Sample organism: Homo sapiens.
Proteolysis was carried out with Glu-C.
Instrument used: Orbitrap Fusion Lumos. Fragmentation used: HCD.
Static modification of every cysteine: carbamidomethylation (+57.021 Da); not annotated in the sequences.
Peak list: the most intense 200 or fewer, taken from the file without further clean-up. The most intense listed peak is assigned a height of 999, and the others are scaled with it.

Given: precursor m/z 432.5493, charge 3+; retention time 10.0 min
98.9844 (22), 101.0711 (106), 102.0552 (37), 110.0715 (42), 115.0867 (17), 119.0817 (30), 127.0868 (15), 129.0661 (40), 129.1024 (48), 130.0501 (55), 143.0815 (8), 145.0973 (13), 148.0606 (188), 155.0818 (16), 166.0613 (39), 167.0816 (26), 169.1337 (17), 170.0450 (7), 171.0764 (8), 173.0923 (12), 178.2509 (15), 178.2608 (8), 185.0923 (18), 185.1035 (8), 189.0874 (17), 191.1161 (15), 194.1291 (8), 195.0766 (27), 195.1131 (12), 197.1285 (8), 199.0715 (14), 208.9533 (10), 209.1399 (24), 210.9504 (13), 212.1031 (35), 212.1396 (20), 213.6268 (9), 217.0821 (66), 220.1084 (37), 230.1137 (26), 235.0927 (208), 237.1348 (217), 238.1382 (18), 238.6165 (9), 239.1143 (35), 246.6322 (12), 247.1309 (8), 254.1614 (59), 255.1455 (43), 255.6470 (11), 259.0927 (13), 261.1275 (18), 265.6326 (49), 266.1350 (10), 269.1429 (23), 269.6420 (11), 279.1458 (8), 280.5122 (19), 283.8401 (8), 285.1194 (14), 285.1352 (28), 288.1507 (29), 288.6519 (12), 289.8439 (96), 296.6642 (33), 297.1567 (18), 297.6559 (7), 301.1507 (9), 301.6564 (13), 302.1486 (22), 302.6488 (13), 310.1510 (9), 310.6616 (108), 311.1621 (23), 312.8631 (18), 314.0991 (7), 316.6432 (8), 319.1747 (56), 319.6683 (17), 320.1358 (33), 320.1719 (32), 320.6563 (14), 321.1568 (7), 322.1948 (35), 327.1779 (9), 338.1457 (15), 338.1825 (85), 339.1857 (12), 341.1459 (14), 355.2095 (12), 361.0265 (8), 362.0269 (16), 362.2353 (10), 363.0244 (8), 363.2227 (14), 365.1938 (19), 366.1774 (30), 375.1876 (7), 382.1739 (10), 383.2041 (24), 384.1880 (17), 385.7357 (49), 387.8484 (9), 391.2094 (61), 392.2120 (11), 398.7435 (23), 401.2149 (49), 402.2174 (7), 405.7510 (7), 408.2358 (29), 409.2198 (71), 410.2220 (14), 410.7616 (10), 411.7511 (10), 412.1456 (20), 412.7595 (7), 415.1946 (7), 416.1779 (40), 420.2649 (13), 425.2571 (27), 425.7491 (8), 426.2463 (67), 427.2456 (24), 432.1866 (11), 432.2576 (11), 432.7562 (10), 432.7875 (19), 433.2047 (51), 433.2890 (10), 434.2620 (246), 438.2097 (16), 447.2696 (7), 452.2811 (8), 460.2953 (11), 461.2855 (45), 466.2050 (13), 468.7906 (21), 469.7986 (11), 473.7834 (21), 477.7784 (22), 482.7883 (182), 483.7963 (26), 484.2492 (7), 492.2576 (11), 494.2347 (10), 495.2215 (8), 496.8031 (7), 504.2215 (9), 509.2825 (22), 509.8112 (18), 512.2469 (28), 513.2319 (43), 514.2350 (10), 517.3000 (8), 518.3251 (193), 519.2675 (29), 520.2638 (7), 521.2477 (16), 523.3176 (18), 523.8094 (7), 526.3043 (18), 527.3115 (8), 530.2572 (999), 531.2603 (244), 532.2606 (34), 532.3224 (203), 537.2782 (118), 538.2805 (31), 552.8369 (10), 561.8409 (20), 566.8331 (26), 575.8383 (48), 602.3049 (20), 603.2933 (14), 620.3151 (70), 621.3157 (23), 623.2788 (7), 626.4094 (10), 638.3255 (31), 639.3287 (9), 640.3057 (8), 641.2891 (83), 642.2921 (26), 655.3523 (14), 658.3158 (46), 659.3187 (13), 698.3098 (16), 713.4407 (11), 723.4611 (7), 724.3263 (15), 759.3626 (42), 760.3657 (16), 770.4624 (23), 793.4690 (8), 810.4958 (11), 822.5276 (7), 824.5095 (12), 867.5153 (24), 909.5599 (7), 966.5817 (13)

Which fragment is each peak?
530.2572 y4, 531.2603 y4 M+1, 237.1348 b2, 148.0606 y1, 537.2782 b5, 310.6616 b6-H2O²⁺, 101.0711 Q immonium, 338.1825 b3, 641.2891 y5-NH3, 409.2198 b4, 620.3151 b6-H2O, 391.2094 b4-H2O, 254.1614 int PR, 130.0501 y1-H2O, 265.6326 y4²⁺, 658.3158 y5, 513.2319 y4-NH3, 110.0715 H immonium, 759.3626 y6, 416.1779 y3-NH3, 102.0552 E immonium, 212.1031 int QT-H2O, 239.1143 int HT, 532.2606 y4 M+2, 320.1719 b3-H2O, 638.3255 b6, 538.2805 b5 M+1, 519.2675 b5-H2O, 512.2469 y4-H2O, 642.2921 y5-NH3 M+1, 230.1137 int QT, 209.1399 a2, 383.2041 int PRE, 311.1621 b6-H2O²⁺ M+1, 621.3157 b6-H2O M+1, 269.1429 b5²⁺, 509.2825 a5, 365.1938 int PRE-H2O, 238.1382 b2 M+1, 319.6683 b6²⁺, 760.3657 y6 M+1, 438.2097 int HTAQ, 155.0818 int TA-H2O, 521.2477 y9-H2O²⁺, 410.2220 b4 M+1, 320.6563 y5-H2O²⁺, 145.0973 int TA-CO, 259.0927 y2-H2O, 659.3187 y5 M+1, 173.0923 int TA, 339.1857 b3 M+1, 269.6420 b5²⁺ M+1, 392.2120 b4-H2O M+1, 266.1350 y4²⁺ M+1, 514.2350 y4-NH3 M+1, 310.1510 int HTA, 639.3287 b6 M+1, 301.1507 int TAQ, 640.3057 y5-H2O, 321.1568 y5-H2O²⁺ M+1, 415.1946 y3-H2O

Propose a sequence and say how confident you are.
VHTAQTQPREE, very high, 99%

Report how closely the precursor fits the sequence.
With a calculated m/z of 432.5495, the error comes to -0.4 ppm.

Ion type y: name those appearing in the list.
y1, y4, y5 and y6.